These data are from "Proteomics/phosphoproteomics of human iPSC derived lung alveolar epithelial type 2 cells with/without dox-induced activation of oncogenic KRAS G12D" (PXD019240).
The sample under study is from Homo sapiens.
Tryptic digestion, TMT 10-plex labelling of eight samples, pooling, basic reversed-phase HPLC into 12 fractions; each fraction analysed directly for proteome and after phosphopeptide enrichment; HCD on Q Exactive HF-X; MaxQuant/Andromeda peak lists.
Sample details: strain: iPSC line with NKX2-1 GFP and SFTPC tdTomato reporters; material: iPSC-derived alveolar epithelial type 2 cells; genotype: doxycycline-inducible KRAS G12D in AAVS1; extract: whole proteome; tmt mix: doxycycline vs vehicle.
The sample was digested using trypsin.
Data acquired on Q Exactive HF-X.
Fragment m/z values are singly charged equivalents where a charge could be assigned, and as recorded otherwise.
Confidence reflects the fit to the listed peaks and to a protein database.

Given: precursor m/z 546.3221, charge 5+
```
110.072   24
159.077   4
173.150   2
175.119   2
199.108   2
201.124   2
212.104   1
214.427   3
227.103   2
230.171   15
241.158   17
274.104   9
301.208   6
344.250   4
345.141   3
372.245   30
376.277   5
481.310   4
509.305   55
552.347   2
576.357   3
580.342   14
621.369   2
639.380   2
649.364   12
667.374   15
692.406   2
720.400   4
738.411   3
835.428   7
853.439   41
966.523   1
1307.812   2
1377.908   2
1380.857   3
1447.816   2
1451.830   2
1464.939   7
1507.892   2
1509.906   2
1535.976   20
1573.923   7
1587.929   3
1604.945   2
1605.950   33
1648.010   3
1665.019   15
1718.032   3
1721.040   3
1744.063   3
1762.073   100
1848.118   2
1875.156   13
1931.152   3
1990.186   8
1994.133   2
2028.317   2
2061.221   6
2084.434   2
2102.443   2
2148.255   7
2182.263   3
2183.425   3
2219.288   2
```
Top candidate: [TMT6plex]-AAHASADLPEASSK[TMT6plex]K[TMT6plex]AEK[TMT6plex] (99%)
Mods: a TMT 6/10/11-plex tag on the N-terminus, a TMT 6/10/11-plex tag on K14, a TMT 6/10/11-plex tag on K15 and a TMT 6/10/11-plex tag on K18 | Chemical formula: C108[13C]16H207N27[15N]4O36 | Mass error: +0.1 ppm | Taxon: Homo sapiens | Neutral mass: 2726.574 Da
Labelled peaks:
```
110.072   24 imm H
159.077   4 AS internal
173.150   2 unknown
175.119   2 unknown
199.108   2 PE-CO internal
201.124   2 unknown
212.104   1 unknown
214.427   3 unknown
227.103   2 PE internal
230.171   15 cleaved tag
241.158   17 unknown
274.104   9 SAD internal
301.208   6 b1
344.250   4 a2
345.141   3 ASAD internal
372.245   30 b2
376.277   5 y1
481.310   4 a3
509.305   55 b3
552.347   2 a4
576.357   3 y3
580.342   14 b4
621.369   2 unknown
639.380   2 a5
649.364   12 b5-H2O
667.374   15 b5
692.406   2 unknown
720.400   4 b6-H2O
738.411   3 b6
835.428   7 b7-H2O
853.439   41 b7
966.523   1 b8
1307.812   2 unknown
1377.908   2 y6
1380.857   3 unknown
1447.816   2 unknown
1451.830   2 unknown
1464.939   7 y7
1507.892   2 unknown
1509.906   2 unknown
1535.976   20 y8
1573.923   7 unknown
1587.929   3 unknown
1604.945   2 unknown
1605.950   33 unknown
1648.010   3 unknown
1665.019   15 y9
1718.032   3 unknown
1721.040   3 unknown
1744.063   3 y10-H2O
1762.073   100 y10
1848.118   2 unknown
1875.156   13 y11
1931.152   3 unknown
1990.186   8 y12
1994.133   2 unknown
2028.317   2 unknown
2061.221   6 y13
2084.434   2 unknown
2102.443   2 unknown
2148.255   7 y14
2182.263   3 unknown
2183.425   3 unknown
2219.288   2 y15
```